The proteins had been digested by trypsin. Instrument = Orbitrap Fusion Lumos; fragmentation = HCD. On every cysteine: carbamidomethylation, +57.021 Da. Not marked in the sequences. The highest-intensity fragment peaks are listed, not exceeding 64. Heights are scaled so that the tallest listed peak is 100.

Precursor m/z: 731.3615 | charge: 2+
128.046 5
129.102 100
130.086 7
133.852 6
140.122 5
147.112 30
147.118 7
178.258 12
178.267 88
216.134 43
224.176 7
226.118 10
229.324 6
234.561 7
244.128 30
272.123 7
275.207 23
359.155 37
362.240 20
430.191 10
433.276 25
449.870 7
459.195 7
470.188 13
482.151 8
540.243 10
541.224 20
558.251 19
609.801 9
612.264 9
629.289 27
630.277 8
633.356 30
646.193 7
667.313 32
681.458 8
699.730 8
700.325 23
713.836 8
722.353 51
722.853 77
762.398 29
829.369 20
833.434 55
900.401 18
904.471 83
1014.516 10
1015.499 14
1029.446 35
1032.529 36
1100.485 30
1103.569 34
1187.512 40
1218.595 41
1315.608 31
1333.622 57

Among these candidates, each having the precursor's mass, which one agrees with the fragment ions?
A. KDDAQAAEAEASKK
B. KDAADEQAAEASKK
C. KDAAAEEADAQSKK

A
b and y ions matched: 26 for A, 17 for B and 11 for C.

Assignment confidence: 0.99
Ion assignments: 129.102 (y1-H2O), 130.086 (y1-NH3), 147.112 (y1), 216.134 (a2), 226.118 (b2-H2O), 244.128 (b2), 272.123 (int. AAE), 275.207 (y2), 359.155 (b3), 362.240 (y3), 430.191 (b4), 433.276 (y4), 540.243 (b5-H2O), 541.224 (b5-NH3), 558.251 (b5), 609.801 (y12(2+)), 612.264 (b6-NH3), 629.289 (b6), 633.356 (y6), 667.313 (y13(2+)), 700.325 (b7), 722.353 (prec-H2O(2+)), 722.853 (prec-NH3(2+)), 762.398 (y7), 829.369 (b8), 833.434 (y8), 900.401 (b9), 904.471 (y9), 1014.516 (y10-H2O), 1015.499 (y10-NH3), 1029.446 (b10), 1032.529 (y10), 1100.485 (b11), 1103.569 (y11), 1187.512 (b12), 1218.595 (y12), 1315.608 (b13), 1333.622 (y13)